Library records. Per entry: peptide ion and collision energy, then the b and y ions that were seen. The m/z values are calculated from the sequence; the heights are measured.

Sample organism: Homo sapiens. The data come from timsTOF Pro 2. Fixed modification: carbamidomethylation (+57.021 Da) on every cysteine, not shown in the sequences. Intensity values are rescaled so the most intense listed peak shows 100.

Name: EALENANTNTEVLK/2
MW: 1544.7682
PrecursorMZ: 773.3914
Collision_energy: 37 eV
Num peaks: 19
260.197 58 y2
314.171 85 b3
359.265 70 y3
443.214 33 b4
488.308 43 y4
557.257 40 b5
589.356 29 y5
628.294 63 b6
703.398 35 y6
742.337 38 b7
804.446 35 y7
843.384 48 b8
918.489 79 y8
957.427 40 b9
989.526 100 y9
1103.569 52 y10
1232.612 26 y11
1286.586 19 b12
1345.696 35 y12

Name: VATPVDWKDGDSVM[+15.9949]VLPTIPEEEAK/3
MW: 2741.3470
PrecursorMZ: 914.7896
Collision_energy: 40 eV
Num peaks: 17
468.282 23 b5
507.261 49 y9^2+
583.309 86 b6
685.833 60 b13^2+
702.330 41 y6
759.351 60 b14^2+
769.388 33 b7
808.885 49 b15^2+
815.415 32 y7
865.427 100 b16^2+
865.930 48 y16^2+
916.462 41 y8
1012.510 45 b9
1013.515 82 y9
1126.599 32 y10
1187.578 60 y21^2+
1236.104 53 y22^2+

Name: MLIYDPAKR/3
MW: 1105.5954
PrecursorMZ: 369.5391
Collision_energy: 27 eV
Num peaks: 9
303.214 38 y2
358.216 19 b3
374.251 35 y3
375.201 20 y6^2+
471.304 85 y4
586.331 35 y5
733.359 12 b6
749.394 100 y6
862.478 9 y7

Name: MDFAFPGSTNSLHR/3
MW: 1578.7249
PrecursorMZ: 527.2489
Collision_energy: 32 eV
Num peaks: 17
247.075 81 b2
312.178 37 y2
394.143 26 b3
407.712 67 y7^2+
436.223 51 y8^2+
465.180 35 b4
484.749 100 y9^2+
512.294 75 y4
558.283 53 y10^2+
612.249 50 b5
626.337 64 y5
667.336 31 y12^2+
727.385 95 y6
814.417 45 y7
871.438 57 y8
968.491 57 y9
1115.559 47 y10